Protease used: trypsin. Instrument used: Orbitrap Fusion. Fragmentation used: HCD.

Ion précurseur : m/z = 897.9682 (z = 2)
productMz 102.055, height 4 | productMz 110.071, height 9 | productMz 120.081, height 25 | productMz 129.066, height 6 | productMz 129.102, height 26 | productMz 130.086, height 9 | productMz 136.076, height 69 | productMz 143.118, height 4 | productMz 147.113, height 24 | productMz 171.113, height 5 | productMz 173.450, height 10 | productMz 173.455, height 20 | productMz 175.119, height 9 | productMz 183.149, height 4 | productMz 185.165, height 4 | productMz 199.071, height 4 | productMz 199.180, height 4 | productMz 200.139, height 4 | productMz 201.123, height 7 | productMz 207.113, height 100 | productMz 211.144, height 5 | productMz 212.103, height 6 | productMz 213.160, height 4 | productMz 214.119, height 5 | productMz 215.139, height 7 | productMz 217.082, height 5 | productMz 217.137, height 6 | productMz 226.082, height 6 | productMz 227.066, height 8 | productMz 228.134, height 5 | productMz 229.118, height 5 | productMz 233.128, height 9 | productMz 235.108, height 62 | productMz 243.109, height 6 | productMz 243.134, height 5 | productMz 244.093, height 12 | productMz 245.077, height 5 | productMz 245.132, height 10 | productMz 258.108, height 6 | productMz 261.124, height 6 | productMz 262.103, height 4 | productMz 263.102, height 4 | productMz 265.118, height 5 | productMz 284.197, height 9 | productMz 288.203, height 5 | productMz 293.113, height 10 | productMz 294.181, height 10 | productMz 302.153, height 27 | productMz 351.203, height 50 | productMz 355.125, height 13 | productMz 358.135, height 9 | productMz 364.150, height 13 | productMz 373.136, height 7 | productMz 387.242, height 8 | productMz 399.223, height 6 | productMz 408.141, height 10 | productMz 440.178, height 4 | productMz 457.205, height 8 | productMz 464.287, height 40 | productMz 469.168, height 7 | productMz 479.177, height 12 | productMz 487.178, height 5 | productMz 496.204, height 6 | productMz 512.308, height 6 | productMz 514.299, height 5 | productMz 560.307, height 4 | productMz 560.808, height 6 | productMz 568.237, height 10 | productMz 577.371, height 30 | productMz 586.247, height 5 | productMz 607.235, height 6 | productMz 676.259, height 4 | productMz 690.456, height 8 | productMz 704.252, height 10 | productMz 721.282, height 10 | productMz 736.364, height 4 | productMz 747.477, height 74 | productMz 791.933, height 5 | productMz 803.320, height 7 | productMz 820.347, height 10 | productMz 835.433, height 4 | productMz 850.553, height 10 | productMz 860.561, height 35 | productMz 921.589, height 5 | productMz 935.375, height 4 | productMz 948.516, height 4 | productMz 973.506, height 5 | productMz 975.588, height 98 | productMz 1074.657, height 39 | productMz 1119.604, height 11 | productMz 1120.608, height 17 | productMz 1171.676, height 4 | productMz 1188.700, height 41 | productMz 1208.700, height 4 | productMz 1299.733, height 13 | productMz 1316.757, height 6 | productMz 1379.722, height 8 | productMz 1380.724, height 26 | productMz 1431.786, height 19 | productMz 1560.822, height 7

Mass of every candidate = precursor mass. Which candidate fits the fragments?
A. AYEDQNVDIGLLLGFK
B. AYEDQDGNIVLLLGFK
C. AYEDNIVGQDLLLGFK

The peptide is AYEDQNVDIGLLLGFK (A).

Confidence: 99%
Annotation: 102.055 [Imm-E] | 120.081 [Imm-F] | 129.102 [y1-H2O] | 130.086 [y1-NH3] | 136.076 [Imm-Y] | 143.118 [int IG-CO] | 147.113 [y1] | 171.113 [int IG] | 201.123 [int DI-CO] | 207.113 [a2] | 214.119 [int NV] | 217.082 [int ED-CO] | 227.066 [int ED-H2O] | 229.118 [int DI] | 235.108 [b2] | 243.109 [int QN] | 244.093 [int DQ] | 245.077 [int ED] | 265.118 [int YE-CO] | 284.197 [int IGL] | 293.113 [int YE] | 294.181 [y2] | 351.203 [y3] | 355.125 [int EDQ-H2O] | 358.135 [int DQN] | 364.150 [b3] | 373.136 [int EDQ] | 399.223 [int DIGL] | 408.141 [int YED] | 457.205 [int DQNV] | 464.287 [y4] | 479.177 [b4] | 487.178 [int EDQN] | 577.371 [y5] | 607.235 [b5] | 690.456 [y6] | 704.252 [b6-NH3] | 721.282 [b6] | 747.477 [y7] | 803.320 [b7-NH3] | 820.347 [b7] | 860.561 [y8] | 935.375 [b8] | 975.588 [y9] | 1074.657 [y10] | 1171.676 [y11-NH3] | 1188.700 [y11] | 1299.733 [y12-NH3] | 1316.757 [y12] | 1431.786 [y13] | 1560.822 [y14]